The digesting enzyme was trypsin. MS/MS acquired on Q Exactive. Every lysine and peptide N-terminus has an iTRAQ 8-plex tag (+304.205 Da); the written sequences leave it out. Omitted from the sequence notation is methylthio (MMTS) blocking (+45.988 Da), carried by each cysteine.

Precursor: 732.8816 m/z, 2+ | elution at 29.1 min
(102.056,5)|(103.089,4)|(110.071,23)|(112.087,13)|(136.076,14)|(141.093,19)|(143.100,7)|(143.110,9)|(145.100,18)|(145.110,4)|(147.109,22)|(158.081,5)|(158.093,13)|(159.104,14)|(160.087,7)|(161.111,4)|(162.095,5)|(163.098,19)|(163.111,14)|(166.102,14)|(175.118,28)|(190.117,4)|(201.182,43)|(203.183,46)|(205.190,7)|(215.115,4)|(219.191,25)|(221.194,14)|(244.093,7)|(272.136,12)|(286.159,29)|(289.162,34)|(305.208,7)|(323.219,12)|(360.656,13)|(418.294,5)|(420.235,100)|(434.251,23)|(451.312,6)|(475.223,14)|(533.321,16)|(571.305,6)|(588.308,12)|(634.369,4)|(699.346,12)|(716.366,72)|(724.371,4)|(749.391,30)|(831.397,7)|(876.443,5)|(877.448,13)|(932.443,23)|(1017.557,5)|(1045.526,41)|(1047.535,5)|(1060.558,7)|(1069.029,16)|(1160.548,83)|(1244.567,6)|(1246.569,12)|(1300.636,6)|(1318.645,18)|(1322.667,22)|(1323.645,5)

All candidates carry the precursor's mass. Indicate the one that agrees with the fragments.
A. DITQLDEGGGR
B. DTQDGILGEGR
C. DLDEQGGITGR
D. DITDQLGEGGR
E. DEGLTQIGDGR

D
Matched b and y ions per candidate: 9 for A, 3 for B, 5 for C, 13 for D and 3 for E.

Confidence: almost certain, 99%
Fragment assignments: 102.056 is imm. E | 112.087 is imm. R-NH3 | 158.093 is y1-NH3 | 175.118 is y1 | 215.115 is y2-NH3 | 244.093 is DQ internal | 272.136 is y3-NH3 | 289.162 is y3 | 420.235 is b1 | 475.223 is y5 | 533.321 is b2 | 588.308 is y6 | 634.369 is b3 | 699.346 is y7-NH3 | 716.366 is y7 | 724.371 is prec-NH3++ | 749.391 is b4 | 831.397 is y8 | 877.448 is b5 | 932.443 is y9 | 1045.526 is y10